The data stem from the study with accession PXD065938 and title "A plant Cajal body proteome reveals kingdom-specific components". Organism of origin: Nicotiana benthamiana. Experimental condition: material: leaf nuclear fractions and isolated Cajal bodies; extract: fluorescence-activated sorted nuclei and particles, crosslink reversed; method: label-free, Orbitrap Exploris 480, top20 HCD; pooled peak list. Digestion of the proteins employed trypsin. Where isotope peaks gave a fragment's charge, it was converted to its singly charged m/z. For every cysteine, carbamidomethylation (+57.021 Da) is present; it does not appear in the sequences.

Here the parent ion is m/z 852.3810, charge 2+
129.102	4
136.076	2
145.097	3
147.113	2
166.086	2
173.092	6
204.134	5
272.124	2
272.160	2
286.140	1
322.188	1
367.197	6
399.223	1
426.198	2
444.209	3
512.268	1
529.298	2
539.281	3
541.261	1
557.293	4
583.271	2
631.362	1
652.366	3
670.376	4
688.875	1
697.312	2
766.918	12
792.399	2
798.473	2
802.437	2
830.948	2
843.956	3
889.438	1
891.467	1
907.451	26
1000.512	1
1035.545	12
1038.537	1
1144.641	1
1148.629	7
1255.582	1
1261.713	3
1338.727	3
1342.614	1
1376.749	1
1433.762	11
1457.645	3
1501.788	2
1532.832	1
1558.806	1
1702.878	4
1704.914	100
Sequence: VM(ox)DSGCFVQLNDFR 0.90
Molecular formula: C72H110N20O24S2
Theoretical neutral mass: 1702.7443 Da
Share of listed intensity explained: 4%
Bonds covered: 7 of 13
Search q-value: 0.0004
Observed mass: 1702.747 Da
Residues the ladder does not order: V1-M2, G5-C6, Q9-D12, F13-R14
Fragment annotation:
129.102	4 ?
136.076	2 ?
145.097	3 ?
147.113	2 ?
166.086	2 ?
173.092	6 ?
204.134	5 ?
272.124	2 ?
272.160	2 ?
286.140	1 ?
322.188	1 y2
367.197	6 ?
399.223	1 ?
426.198	2 ?
444.209	3 ?
512.268	1 ?
529.298	2 ?
539.281	3 ?
541.261	1 ?
557.293	4 ?
583.271	2 ?
631.362	1 ?
652.366	3 ?
670.376	4 ?
688.875	1 ?
697.312	2 ?
766.918	12 ?
792.399	2 y6
798.473	2 ?
802.437	2 ?
830.948	2 ?
843.956	3 ?
889.438	1 ?
891.467	1 y7
907.451	26 ?
1000.512	1 ?
1035.545	12 ?
1038.537	1 y8
1144.641	1 ?
1148.629	7 ?
1255.582	1 y10
1261.713	3 ?
1338.727	3 ?
1342.614	1 y11
1376.749	1 ?
1433.762	11 ?
1457.645	3 y12
1501.788	2 ?
1532.832	1 ?
1558.806	1 ?
1702.878	4 ?
1704.914	100 ?